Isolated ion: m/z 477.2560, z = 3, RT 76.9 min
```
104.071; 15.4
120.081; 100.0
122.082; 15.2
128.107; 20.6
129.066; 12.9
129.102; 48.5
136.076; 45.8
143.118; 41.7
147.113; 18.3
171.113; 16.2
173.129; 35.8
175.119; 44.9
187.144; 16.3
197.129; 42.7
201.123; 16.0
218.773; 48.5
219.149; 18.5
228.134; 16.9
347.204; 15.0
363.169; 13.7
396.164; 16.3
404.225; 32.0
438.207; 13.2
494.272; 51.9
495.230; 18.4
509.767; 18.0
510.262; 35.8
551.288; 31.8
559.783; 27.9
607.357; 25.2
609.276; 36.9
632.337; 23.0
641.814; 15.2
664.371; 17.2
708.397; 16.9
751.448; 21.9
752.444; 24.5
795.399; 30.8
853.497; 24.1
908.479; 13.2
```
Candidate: H(cam)SNVNLTIFTAR [low, 45%]; alternatively (cam)-HSNVNLTIFTAR [very low, 30%]
Assignments (first sequence):
m/z 120.081: imm F
m/z 175.119: y1
m/z 347.204: y3
m/z 396.164: b3
m/z 494.272: y4
m/z 495.230: b4
m/z 607.357: y5
m/z 609.276: b5
m/z 708.397: y6

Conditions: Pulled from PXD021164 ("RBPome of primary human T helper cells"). Sample source (organism): Homo sapiens. The sample: material: CD4+ T helper cells (TH0 culture); treatment: UV crosslinking; extract: oligo-dT RNA interactome capture eluate, RNase treated. The digesting enzyme was trypsin. For these measurements the instrument was Q Exactive HF and fragmentation was done by HCD.